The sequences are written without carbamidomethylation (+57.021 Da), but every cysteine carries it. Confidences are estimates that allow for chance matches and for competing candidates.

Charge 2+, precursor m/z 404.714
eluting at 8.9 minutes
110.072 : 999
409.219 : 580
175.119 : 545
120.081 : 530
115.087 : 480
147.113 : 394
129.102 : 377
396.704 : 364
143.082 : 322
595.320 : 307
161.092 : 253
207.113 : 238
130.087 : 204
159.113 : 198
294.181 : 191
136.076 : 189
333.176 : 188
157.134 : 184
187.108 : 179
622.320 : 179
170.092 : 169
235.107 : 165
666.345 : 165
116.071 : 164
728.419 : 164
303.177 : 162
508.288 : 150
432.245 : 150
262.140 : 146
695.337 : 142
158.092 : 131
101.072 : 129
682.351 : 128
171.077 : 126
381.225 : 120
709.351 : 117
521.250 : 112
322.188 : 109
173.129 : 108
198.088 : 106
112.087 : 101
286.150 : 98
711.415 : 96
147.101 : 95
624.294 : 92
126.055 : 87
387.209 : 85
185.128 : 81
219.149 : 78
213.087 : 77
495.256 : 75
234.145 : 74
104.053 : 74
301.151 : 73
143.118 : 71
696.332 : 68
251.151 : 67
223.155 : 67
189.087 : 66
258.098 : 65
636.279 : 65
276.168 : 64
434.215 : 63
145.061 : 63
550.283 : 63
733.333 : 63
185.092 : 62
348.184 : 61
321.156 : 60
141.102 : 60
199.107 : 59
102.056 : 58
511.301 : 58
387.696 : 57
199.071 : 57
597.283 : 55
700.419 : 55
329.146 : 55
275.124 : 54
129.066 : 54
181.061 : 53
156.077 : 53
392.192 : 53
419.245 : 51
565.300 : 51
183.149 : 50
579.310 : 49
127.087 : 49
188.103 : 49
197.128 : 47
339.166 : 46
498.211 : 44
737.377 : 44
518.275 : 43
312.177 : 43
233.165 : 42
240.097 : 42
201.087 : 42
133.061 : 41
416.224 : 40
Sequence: AASFVADK
Est. probability: 0.99
Monoisotopic mass: 807.4127 Da
Intensity explained: 23%
From protein: Uncharacterized protein (CHLRE_14g632350v5, A0A2K3CYS9)
Taxon: Chlamydomonas reinhardtii
Stretches of unproven order: none
Peak annotations:
* 120.081 = immonium F
* 115.087 = a2
* 147.113 = y1
* 129.102 = y1-H2O
* 143.082 = b2
* 130.087 = y1-NH3
* 333.176 = y3
* 666.345 = y6
* 432.245 = y4
* 262.140 = y2
* 579.310 = y5
* 737.377 = y7

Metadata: Organism(s): Chlamydomonas reinhardtii. Recorded for this sample: strain: 21gr (CC-1690, mt+); genotype: wild type; material: cilia. Protein digestion was performed with trypsin. Acquired on Q Exactive HF with HCD.